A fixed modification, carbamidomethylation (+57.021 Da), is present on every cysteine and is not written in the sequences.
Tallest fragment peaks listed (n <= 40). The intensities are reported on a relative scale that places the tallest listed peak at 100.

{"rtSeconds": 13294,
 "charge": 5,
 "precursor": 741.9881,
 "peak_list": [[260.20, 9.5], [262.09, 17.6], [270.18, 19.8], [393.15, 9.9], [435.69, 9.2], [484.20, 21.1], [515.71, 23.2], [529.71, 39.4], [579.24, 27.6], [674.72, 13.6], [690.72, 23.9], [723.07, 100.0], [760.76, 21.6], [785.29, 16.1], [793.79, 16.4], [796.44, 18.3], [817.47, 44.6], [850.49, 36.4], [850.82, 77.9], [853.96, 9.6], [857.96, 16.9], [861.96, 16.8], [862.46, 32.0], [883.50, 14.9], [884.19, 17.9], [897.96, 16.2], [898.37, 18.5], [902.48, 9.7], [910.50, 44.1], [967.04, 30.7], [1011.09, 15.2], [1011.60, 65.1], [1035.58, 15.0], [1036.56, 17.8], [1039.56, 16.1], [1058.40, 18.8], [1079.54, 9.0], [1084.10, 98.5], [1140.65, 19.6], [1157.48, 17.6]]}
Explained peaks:
260.20 y2 +LK
796.44 y15²⁺
853.96 y16²⁺ +D
910.50 y17²⁺ +L
967.04 y18²⁺ +I
1035.58 y19²⁺ +H
690.72 y19³⁺
1084.10 y20²⁺ +P
723.07 y20³⁺
1140.65 y21²⁺ +L
760.76 y21³⁺
793.79 y22³⁺ +V
817.47 y23³⁺ +A
850.49 y24³⁺ +V
883.50 y25³⁺ +V
262.09 b2 +TC
785.29 b6
393.15 b6²⁺
898.37 b7 +L
1058.40 b8 +C
529.71 b8²⁺
1157.48 b9 +V
579.24 b9²⁺
270.18 int. VVA
Best hit: TCEEHQLCVVAVLPHILDTGAAGRNSYLEVLLK
ID confidence: good
Chemical formula: C162H265N45O50S2
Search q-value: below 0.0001
Protein match: Protein disulfide-isomerase A6 (Pdia6, Q922R8)
Observed mass: 3704.904 Da
Stretches of unproven order: T1-C2, E3-Q6, T19-L31, L32-K33

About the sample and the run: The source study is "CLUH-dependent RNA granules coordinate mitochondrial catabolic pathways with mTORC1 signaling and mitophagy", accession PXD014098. Taxonomy: Mus musculus. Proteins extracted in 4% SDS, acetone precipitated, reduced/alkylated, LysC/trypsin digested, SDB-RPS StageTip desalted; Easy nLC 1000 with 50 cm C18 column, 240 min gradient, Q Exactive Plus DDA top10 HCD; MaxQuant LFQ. Sample details: material: primary hepatocytes; genotype: liver-specific Cluh knockout. Proteolysis: trypsin. The technique used to fragment the peptides was HCD.